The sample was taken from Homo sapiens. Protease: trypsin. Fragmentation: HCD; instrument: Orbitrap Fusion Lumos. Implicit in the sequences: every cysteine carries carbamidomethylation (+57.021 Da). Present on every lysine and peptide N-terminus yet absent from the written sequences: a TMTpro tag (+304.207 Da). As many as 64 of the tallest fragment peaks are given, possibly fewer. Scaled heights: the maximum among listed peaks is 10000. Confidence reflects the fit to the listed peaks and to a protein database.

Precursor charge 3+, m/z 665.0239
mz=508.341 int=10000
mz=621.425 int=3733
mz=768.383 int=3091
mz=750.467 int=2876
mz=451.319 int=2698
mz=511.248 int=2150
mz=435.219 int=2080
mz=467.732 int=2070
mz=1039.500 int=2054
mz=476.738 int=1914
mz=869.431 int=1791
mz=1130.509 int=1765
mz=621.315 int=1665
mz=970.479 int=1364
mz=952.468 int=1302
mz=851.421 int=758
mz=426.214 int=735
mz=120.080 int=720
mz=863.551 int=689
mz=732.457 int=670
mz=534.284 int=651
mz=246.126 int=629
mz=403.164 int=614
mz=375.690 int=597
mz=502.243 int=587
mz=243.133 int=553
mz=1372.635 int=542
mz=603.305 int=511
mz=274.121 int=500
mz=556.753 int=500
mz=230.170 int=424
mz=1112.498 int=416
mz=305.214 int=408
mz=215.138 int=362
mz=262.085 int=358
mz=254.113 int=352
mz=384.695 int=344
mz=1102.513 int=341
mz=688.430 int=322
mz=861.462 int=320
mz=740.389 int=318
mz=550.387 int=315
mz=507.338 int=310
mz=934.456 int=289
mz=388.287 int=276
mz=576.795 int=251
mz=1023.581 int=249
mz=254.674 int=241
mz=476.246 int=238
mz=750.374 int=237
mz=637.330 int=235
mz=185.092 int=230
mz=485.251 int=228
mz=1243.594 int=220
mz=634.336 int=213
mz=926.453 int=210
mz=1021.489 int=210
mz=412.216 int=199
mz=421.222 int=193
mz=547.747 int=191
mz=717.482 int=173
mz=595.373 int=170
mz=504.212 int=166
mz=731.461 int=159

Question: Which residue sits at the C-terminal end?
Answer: K (lysine).

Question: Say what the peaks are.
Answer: [(451.32, "y1+ +K"), (508.34, "y2+ +G"), (254.67, "y2++"), (621.43, "y3+ +L"), (750.47, "y4+ +E"), (863.55, "y5+ +I"), (1023.58, "y6+ +C"), (534.28, "b2+ +ND"), (621.32, "b3+ +S"), (768.38, "b4+ +F"), (869.43, "b5+ +T"), (970.48, "b6+ +T"), (1130.51, "b7+ +C"), (1243.59, "b8+ +I"), (1372.64, "b9+ +E"), (732.46, "y4-H2O+"), (603.31, "b3-H2O+"), (750.37, "b4-H2O+"), (851.42, "b5-H2O+"), (952.47, "b6-H2O+"), (1112.50, "b7-H2O+"), (740.39, "a4+"), (1102.51, "a7+"), (215.14, "int. IE-CO"), (243.13, "int. IE"), (246.13, "int. CI-CO"), (262.09, "int. TC"), (274.12, "int. CI"), (403.16, "int. CIE"), (504.21, "int. TCIE"), (120.08, "immonium F"), (305.21, "cleaved tag")]

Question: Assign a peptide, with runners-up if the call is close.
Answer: NDSFTTCIELGK (almost certain)

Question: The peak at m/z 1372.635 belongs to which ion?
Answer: Ion: b9+. m/z: 1372.635. Corresponds to the first 9 residues (NDSFTTCIE), charge 1+.

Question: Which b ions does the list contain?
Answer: b2, b3, b4, b5, b6, b7, b8 and b9.

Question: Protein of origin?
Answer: Spectrin beta chain, non-erythrocytic 1 (SPTBN1, Q01082), residues 1964 to 1975.

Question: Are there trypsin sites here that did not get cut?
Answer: Count: 0.